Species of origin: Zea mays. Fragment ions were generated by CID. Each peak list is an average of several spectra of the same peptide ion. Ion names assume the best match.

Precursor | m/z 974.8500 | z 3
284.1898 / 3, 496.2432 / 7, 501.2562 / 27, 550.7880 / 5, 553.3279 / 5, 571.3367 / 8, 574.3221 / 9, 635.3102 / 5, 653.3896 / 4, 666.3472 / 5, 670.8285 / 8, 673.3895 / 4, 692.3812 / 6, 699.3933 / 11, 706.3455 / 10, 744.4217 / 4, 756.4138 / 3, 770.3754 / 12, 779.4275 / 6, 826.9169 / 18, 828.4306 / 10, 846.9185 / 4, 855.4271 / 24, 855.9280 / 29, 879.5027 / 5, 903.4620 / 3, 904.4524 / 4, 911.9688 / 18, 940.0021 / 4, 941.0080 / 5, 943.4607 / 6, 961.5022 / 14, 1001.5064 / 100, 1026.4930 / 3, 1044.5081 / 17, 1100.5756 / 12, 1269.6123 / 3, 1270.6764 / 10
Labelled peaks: 574.3221 y6; 673.3895 y7 +V; 744.4217 y8 +A; 904.4524 y9 +C(cam); 1001.5064 y10 +P; 501.2562 y10(2+); 1100.5756 y11 +V; 550.7880 y11(2+); 1270.6764 y13 +GL; 692.3812 y14(2+) +I; 756.4138 y15(2+) +Q; 940.0021 y20(2+); 284.1898 b3 +AVL; 571.3367 b6 +SSL; 699.3933 b7 +Q; 828.4306 b8 +E; 943.4607 b9 +D; 1044.5081 b10 +T; 1269.6123 b13 +PGA; 553.3279 b6-18; 1026.4930 b10-18; 496.2432 int PGAAAQ
Sequence: AVLSSLQEDTPGAAAQIGLVPC(cam)AVGGTAIR (confident)
Mods: carbamidomethylation on C22 | Chemical formula: C125H212N36O42S | Stretches of unproven order: A1-L3, S4-L6, P11-A13, G18-L19, G25-R30